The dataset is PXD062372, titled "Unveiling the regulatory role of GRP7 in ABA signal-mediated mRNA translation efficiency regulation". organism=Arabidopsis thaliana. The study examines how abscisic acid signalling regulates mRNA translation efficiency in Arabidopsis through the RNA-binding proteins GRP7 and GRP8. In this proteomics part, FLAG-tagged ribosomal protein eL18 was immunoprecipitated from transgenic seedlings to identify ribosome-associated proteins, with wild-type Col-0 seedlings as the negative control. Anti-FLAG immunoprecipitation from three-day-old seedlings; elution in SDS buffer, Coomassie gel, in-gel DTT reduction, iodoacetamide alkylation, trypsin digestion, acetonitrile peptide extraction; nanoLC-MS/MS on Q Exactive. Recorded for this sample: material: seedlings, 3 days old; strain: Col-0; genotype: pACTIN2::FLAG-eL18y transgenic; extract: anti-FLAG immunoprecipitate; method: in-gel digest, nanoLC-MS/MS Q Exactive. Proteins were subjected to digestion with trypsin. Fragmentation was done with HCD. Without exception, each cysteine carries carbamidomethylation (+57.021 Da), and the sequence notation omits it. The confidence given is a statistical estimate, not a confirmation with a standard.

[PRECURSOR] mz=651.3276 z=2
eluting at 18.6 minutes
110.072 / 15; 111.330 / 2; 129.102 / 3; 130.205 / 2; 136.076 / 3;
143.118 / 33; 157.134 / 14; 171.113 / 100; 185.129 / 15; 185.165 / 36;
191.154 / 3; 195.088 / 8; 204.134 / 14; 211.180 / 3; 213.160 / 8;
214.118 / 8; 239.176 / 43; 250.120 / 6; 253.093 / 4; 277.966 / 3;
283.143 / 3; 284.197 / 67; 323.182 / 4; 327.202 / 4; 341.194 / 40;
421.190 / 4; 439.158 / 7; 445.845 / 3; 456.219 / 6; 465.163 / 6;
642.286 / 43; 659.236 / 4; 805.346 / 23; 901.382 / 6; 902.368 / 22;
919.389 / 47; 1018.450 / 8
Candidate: VALVNYGEDHGK, probability 99%
Calculated monoisotopic mass: 1300.6412 Da | Mass error: -0.4 ppm | Cleavages seen: 8 of 11 | Residues the ladder does not order: V1-A2, G7-E8, G11-K12
Assigned peaks:
* 110.07 = imm. H
* 129.10 = y1-H2O
* 136.08 = imm. Y
* 143.12 = a2
* 157.13 = AL-CO internal
* 171.11 = b2
* 185.13 = AL internal
* 185.17 = LV-CO internal
* 195.09 = HG internal
* 204.13 = y2
* 213.16 = LV internal
* 214.12 = VN internal
* 253.09 = DH internal
* 284.20 = b3
* 323.18 = y3-H2O
* 327.20 = LVN internal
* 341.19 = y3
* 439.16 = GEDH internal
* 456.22 = y4
* 465.16 = YGED internal
* 642.29 = y6
* 805.35 = y7
* 901.38 = y8-H2O
* 902.37 = y8-NH3
* 919.39 = y8
* 1018.45 = y9